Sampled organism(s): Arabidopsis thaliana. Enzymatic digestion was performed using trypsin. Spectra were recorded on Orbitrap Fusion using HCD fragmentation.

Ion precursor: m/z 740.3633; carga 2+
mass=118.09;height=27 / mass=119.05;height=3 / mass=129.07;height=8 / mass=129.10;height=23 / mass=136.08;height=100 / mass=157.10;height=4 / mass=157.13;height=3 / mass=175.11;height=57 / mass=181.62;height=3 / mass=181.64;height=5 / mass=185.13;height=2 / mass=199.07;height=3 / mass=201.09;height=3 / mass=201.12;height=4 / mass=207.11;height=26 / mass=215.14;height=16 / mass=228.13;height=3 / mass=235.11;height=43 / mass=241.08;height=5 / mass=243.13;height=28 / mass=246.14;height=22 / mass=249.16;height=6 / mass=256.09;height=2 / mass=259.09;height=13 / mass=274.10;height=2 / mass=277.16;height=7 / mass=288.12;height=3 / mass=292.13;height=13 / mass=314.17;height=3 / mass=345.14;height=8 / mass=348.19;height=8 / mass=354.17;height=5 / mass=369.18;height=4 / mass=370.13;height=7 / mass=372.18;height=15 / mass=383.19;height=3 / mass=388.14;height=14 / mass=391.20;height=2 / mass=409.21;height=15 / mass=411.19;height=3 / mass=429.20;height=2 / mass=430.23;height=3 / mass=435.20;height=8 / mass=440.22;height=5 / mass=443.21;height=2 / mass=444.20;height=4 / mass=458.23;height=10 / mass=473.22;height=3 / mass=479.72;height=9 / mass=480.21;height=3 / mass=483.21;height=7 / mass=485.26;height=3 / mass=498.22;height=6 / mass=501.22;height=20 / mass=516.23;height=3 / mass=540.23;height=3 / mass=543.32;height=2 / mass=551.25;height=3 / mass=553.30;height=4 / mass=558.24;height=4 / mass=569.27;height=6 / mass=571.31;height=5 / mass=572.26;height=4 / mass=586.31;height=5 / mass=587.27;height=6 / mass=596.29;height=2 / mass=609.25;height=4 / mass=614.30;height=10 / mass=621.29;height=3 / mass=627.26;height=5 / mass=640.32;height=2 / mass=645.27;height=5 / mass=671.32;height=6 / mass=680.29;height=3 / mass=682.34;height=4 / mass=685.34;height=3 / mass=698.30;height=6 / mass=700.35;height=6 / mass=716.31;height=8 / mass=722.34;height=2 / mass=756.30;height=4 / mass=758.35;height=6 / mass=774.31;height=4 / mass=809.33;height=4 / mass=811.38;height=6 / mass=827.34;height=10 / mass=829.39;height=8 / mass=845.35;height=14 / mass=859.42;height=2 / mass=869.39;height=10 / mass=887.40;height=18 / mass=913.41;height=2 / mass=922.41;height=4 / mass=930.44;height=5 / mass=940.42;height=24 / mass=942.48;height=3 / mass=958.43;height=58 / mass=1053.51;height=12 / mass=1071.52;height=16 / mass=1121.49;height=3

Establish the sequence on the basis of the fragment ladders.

At charge 2+, a precursor m/z of 740.3633 gives a neutral mass of 1478.712 Da.

Reading the y ions from the C-terminus, with water plus a proton (19.018) as the start:
y1 118.09: +99.07 = V
y2 175.11: +57.02 = G
y3 246.14: +71.03 = A
y4 409.21: +163.07 = Y
MH+ minus the last y ion: 1070.51 = an unresolved gap

Starting from a proton (1.007), the b series reads from the N-terminus:
b2 243.13: +242.12 = possibly E + L/I, or K + N
b3 372.18: +129.05 = E
b4 501.22: +129.04 = E
b5 614.30: +113.08 = L/I
b6 671.32: +57.02 = G
b7 758.35: +87.03 = S
b8 887.40: +129.05 = E
b9 958.43: +71.03 = A
b10 1071.52: +113.09 = L/I

So far the sequence reads [gap 242.12]EELGSEALYAGV, with masses in place of the unread parts. Mass does not tell L from I, so L stands for either.

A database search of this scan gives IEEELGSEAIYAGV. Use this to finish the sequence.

Gap 242.12 -> IE (242.127)
Its calculated mass is 1478.714 Da, and the precursor gives 1478.712.

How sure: confident, 99%
Fragment ions: 118.09 y1; 129.07 int AG; 136.08 immonium Y; 157.10 y2-H2O; 157.13 int AI-CO; 175.11 y2; 185.13 int AI; 201.09 int EA; 207.11 int YA-CO; 215.14 a2; 228.13 y3-H2O; 235.11 int YA; 241.08 int EE-H2O; 243.13 b2; 246.14 y3; 249.16 int IY-CO; 256.09 int GSE-H2O; 259.09 int EE; 274.10 int GSE; 277.16 int IY; 288.12 int SEA; 292.13 int YAG; 314.17 int EAI; 345.14 int GSEA; 348.19 int AIY; 354.17 b3-H2O; 370.13 int EEE-H2O; 372.18 b3; 388.14 int EEE; 391.20 y4-H2O; 409.21 y4; 429.20 int EELG; 473.22 a4; 483.21 b4-H2O; 501.22 b4; 586.31 a5; 596.29 b5-H2O; 614.30 b5; 671.32 b6; 758.35 b7; 869.39 b8-H2O; 887.40 b8; 930.44 a9; 940.42 b9-H2O; 958.43 b9; 1053.51 b10-H2O; 1071.52 b10